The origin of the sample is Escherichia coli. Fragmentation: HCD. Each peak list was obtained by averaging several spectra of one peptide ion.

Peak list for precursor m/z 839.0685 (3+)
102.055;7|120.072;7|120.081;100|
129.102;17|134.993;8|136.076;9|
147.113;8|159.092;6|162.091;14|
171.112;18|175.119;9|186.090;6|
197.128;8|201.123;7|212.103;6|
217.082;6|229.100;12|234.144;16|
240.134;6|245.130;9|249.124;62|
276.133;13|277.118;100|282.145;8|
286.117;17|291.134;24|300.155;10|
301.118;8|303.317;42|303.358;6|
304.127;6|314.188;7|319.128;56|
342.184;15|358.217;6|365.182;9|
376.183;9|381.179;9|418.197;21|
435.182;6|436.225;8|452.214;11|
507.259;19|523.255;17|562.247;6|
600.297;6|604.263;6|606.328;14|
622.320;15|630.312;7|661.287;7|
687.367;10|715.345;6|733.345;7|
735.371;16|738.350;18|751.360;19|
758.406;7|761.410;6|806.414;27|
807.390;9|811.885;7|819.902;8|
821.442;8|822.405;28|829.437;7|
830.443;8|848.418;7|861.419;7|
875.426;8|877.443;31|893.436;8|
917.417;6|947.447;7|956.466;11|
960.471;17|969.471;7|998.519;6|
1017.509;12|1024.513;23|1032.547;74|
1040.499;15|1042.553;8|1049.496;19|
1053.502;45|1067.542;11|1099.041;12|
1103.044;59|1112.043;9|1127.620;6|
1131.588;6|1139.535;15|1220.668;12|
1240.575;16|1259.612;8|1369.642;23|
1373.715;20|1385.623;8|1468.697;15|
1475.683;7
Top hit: [+42.0106]-FEVGEGIEKVETDFAAEVAAM[+15.9949]SK (near certain, 99%)
Modified residues: acetylation on the N-terminus and oxidation on M21
Formula: C110H171N25O40S
Calculated monoisotopic mass: 2514.1836 Da
Intensity explained: 39%
Stretches of unproven order: F1-E2, G4-E5, I7-V10, T12-D13
What each peak is:
102.055	imm(E)
120.081	imm(F)
129.102	y(1)-H2O
147.113	y(1)
162.091	a(1)
234.144	y(2)
282.145	internal-EGI-H2O
291.134	a(2)
300.155	internal-EGI
301.118	b(2)-H2O
319.128	b(2)
376.183	y(7)²⁺
381.179	y(3)
418.197	b(3)
435.182	y(4)-NH3
452.214	y(4)
507.259	b(9)-H2O²⁺
523.255	y(5)
604.263	b(5)
622.320	y(6)
630.312	b(11)²⁺
661.287	b(6)
687.367	y(7)-CH4SO
733.345	y(7)-H2O
738.350	b(13)²⁺
751.360	y(7)
758.406	y(8)-CH4SO
811.885	b(14)²⁺
822.405	y(8)
829.437	y(9)-CH4SO
875.426	y(9)-H2O
893.436	y(9)
947.447	b(17)²⁺
956.466	y(18)²⁺
1017.509	y(20)-CH4SO²⁺
1040.499	y(10)
1049.496	y(20)²⁺
1099.041	y(21)²⁺
1259.612	b(11)
1385.623	y(13)
1475.683	b(13)